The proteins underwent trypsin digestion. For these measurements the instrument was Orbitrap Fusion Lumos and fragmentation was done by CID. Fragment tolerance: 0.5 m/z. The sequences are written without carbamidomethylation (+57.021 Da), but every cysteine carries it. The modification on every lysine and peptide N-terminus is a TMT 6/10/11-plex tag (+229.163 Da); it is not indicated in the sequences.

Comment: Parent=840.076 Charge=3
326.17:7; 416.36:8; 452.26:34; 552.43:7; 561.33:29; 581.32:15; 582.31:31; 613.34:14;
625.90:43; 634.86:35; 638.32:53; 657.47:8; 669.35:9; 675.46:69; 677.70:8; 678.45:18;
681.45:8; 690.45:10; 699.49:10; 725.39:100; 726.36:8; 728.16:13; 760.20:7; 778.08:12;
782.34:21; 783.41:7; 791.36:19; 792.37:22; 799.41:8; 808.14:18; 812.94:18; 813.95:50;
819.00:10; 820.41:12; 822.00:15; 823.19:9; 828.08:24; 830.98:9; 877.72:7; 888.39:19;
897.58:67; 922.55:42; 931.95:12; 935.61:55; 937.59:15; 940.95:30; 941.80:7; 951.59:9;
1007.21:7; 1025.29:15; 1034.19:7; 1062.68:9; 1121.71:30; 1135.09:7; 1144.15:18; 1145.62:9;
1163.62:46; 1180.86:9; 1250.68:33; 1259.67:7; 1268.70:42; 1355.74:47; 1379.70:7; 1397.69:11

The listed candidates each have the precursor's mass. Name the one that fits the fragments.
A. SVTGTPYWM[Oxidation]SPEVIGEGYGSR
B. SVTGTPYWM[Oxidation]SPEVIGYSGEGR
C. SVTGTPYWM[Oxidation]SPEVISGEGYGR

The answer is C. Counting the matched b and y ions gives 16 for A, 16 for B and 19 for C.

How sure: near certain, 99%
Peak labels:
mz,ion
725.39,y7
675.46,b5
897.58,b14++
935.61,b7
638.32,y6
1355.74,b10
1163.62,y11
625.90,y12++
1268.70,b9
922.55,y16++
634.86,b9++
452.26,y4
1250.68,y12
582.31,y11++
1121.71,b8
940.95,b15++
792.37,y14++
791.36,b12++
1144.15,b19++
678.45,b10++
937.59,y9
1025.29,b17-H2O++
581.32,y5
820.41,y8-H2O
931.95,b15-H2O++
1397.69,y13
690.45,y13-H2O++
699.49,y13++
1062.68,b18++
1145.62,y11-H2O
669.35,b10-H2O++
416.36,b2
726.36,y7 13C
657.47,b5-H2O
1034.19,b17++
1135.09,b19-H2O++
1379.70,y13-H2O